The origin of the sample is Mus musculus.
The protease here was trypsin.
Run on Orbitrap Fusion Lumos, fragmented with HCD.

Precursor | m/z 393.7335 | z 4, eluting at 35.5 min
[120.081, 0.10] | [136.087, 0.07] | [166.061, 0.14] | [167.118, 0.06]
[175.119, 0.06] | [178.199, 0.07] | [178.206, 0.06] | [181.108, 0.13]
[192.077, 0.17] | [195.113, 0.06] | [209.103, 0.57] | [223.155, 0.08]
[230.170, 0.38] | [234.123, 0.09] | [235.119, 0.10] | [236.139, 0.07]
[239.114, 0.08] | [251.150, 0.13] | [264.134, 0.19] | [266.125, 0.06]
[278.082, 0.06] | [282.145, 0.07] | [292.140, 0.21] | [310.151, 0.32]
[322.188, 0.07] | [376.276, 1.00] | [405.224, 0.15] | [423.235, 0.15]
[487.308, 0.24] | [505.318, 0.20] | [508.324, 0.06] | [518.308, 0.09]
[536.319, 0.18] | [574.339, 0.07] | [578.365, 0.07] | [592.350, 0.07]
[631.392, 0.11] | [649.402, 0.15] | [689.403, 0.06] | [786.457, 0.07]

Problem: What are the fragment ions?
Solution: 167.118 internal-PP-CO | 181.108 a2 | 195.113 internal-PP | 209.103 b2 | 223.155 internal-LH-CO | 230.170 cleaved tag | 235.119 internal-HP | 239.114 internal-HT | 251.150 internal-LH | 264.134 internal-PPS-H2O | 282.145 internal-PPS | 292.140 b3-H2O | 310.151 b3 | 376.276 y1 | 405.224 b4-H2O | 423.235 b4 | 487.308 y2-H2O | 505.318 y2 | 508.324 a5 | 518.308 b5-H2O | 536.319 b5 | 574.339 y3-H2O | 592.350 y3 | 631.392 b6-H2O | 649.402 b6 | 689.403 y4 | 786.457 b7

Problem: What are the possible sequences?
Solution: AHTLILHPPSEK(+229.16) (secure, 99%)